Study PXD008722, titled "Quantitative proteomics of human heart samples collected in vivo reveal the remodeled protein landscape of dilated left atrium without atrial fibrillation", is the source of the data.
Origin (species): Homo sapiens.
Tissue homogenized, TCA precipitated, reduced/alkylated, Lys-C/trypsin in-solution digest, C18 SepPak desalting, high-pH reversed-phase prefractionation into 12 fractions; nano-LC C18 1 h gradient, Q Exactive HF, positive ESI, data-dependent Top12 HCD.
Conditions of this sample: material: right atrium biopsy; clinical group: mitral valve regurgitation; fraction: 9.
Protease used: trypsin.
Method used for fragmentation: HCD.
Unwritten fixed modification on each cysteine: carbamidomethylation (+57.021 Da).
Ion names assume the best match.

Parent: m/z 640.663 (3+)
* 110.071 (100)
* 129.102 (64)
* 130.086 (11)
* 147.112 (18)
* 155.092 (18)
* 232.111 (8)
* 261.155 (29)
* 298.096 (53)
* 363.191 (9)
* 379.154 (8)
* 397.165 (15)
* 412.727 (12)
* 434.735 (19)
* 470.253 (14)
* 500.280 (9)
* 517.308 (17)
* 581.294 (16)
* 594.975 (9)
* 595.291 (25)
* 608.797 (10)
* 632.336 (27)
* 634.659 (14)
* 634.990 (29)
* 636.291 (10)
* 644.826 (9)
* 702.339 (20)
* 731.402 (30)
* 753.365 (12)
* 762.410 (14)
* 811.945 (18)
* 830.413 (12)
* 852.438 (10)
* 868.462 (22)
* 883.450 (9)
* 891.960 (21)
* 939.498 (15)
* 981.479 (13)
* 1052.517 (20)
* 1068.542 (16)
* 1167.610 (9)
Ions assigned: 110.071 -> imm(H); 129.102 -> y1-H2O; 298.096 -> b2; 731.402 -> y6; 261.155 -> y2; 634.990 -> precursor-NH3+++; 632.336 -> y5; 595.291 -> b10++; 868.462 -> y7; 891.960 -> y15++; 1052.517 -> b9; 702.339 -> b12++; 434.735 -> y7++; 811.945 -> y14++; 147.112 -> y1; 517.308 -> y4; 1068.542 -> y9; 939.498 -> y8; 397.165 -> b3; 470.253 -> y8++; 634.659 -> precursor-H2O+++; 762.410 -> y13++; 981.479 -> b8; 830.413 -> b14++; 753.365 -> b6; 130.086 -> y1-NH3; 636.291 -> b5-H2O; 852.438 -> b7; 1167.610 -> y10; 594.975 -> y15+++; 500.280 -> y4-NH3; 644.826 -> b11++; 883.450 -> y15-NH3++; 379.154 -> b3-H2O
Rank 1: HCVKEVVEAHVDQKNK (99%)
Modified residues: only the fixed ones; Formula: C81H134N26O26S; Intensity explained: 91%; Cleavages seen: 12 of 15; Taxon: Homo sapiens; Precursor neutral mass: 1918.967 Da; Residues the ladder does not order: K4-V6, Q13-K14